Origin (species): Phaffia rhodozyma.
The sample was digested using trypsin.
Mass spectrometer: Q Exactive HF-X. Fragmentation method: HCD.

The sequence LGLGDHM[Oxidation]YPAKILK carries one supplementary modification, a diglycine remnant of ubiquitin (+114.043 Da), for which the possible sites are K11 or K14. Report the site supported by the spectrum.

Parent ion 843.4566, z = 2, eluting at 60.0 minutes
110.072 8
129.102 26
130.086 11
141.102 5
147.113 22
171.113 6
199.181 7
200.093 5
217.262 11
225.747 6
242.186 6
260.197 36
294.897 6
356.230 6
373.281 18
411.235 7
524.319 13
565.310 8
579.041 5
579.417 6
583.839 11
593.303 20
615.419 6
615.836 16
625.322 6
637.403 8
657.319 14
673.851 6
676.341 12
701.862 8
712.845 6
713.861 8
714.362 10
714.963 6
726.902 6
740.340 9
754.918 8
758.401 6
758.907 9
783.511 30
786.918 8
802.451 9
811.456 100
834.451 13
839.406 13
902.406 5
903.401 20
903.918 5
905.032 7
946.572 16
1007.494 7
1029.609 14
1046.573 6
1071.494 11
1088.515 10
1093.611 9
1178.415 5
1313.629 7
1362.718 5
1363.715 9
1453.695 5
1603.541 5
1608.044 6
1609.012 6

Assigned site K11: LGLGDHM[Oxidation]YPAK[GG]ILK. Checked against y1 at 147.113, y2 at 260.197 and y3 at 373.281: K11 fits, no fit for K14.

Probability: 99%
Annotated peaks: 110.072: imm H | 129.102: y1-H2O | 130.086: y1-NH3 | 147.113: y1 | 171.113: b2 | 242.186: y2-H2O | 260.197: y2 | 356.230: K[GG]I internal | 373.281: y3 | 411.235: PAK[GG] internal | 524.319: PAK[GG]I internal | 565.310: a6 | 583.839: y9-CH4SO++ | 593.303: b6 | 615.419: y4 | 615.836: y9++ | 637.403: PAK[GG]IL internal | 657.319: b11++ | 676.341: b7-CH4SO | 701.862: y11++ | 713.861: b12++ | 714.362: b12++ M+1 | 740.340: b7 | 754.918: y13-CH4SO++ | 758.401: y12++ | 758.907: y12++ M+1 | 783.511: y6 | 786.918: y13++ | 811.456: parent-CH4SO++ | 834.451: parent-H2O++ | 839.406: b8-CH4SO | 903.401: b8 | 946.572: y7 | 1007.494: b10-CH4SO | 1029.609: y8-CH4SO | 1071.494: b10 | 1093.611: y8 | 1313.629: b11 | 1362.718: b12-CH4SO | 1363.715: b12-CH4SO M+1